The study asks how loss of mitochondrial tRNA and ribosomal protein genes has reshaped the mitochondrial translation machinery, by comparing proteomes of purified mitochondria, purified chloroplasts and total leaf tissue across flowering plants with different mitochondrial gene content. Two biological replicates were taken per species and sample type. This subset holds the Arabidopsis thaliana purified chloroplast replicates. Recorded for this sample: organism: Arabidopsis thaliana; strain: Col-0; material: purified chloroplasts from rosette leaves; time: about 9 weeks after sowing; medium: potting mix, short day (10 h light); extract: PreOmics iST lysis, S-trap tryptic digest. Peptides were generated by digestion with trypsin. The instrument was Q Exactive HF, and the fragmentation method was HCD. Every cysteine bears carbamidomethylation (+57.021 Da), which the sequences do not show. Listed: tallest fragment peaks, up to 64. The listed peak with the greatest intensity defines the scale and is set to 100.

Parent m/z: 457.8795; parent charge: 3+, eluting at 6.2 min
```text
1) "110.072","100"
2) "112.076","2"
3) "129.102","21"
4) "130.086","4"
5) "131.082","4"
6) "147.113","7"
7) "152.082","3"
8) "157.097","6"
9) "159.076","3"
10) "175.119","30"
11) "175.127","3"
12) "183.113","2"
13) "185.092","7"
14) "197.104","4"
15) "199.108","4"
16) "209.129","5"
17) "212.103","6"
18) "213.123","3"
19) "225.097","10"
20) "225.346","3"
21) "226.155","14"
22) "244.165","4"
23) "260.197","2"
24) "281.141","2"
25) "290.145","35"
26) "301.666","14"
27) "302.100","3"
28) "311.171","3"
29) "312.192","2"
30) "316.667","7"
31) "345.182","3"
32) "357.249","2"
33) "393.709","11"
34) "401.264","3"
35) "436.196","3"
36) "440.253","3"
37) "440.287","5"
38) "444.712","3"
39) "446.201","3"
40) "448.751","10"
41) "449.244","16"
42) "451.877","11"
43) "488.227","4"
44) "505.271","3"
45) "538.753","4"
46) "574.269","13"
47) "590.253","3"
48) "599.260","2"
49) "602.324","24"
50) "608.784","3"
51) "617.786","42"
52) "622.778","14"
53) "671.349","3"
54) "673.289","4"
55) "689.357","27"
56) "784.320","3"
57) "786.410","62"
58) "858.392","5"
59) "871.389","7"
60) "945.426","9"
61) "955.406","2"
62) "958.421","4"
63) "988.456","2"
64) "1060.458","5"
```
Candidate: HSATSPTERDDR
ID confidence: 0.99
Modifications: none | Elemental formula: C53H86N20O23 | Calculated monoisotopic mass: 1370.6175 Da | Error: -0.6 ppm | Share of listed intensity explained: 49% | Backbone bonds with an ion: 8 of 11 | Residues the ladder does not order: P6-E8, R9-D10
Identified fragments:
```text
1) "110.072","100" = H immonium
2) "112.076","2" = ?
3) "129.102","21" = ?
4) "130.086","4" = ?
5) "131.082","4" = SA-CO internal
6) "147.113","7" = ?
7) "152.082","3" = ?
8) "157.097","6" = SP-CO internal
9) "159.076","3" = SA internal
10) "175.119","30" = y1
11) "175.127","3" = ?
12) "183.113","2" = ?
13) "185.092","7" = SP internal
14) "197.104","4" = a2
15) "199.108","4" = PT internal
16) "209.129","5" = ?
17) "212.103","6" = ?
18) "213.123","3" = ?
19) "225.097","10" = b2
20) "225.346","3" = ?
21) "226.155","14" = ?
22) "244.165","4" = ?
23) "260.197","2" = ?
24) "281.141","2" = y4++
25) "290.145","35" = y2
26) "301.666","14" = ?
27) "302.100","3" = ?
28) "311.171","3" = ?
29) "312.192","2" = ?
30) "316.667","7" = ?
31) "345.182","3" = ?
32) "357.249","2" = ?
33) "393.709","11" = ?
34) "401.264","3" = ?
35) "436.196","3" = y7-NH3++
36) "440.253","3" = ?
37) "440.287","5" = ?
38) "444.712","3" = y7++
39) "446.201","3" = ?
40) "448.751","10" = ?
41) "449.244","16" = ?
42) "451.877","11" = parent-H2O+++
43) "488.227","4" = y8++
44) "505.271","3" = ?
45) "538.753","4" = y9++
46) "574.269","13" = y10++
47) "590.253","3" = b11-H2O++
48) "599.260","2" = b11++
49) "602.324","24" = ?
50) "608.784","3" = y11-H2O++
51) "617.786","42" = y11++
52) "622.778","14" = ?
53) "671.349","3" = ?
54) "673.289","4" = y5-NH3
55) "689.357","27" = ?
56) "784.320","3" = ?
57) "786.410","62" = ?
58) "858.392","5" = ?
59) "871.389","7" = y7-NH3
60) "945.426","9" = ?
61) "955.406","2" = ?
62) "958.421","4" = y8-NH3
63) "988.456","2" = ?
64) "1060.458","5" = ?
```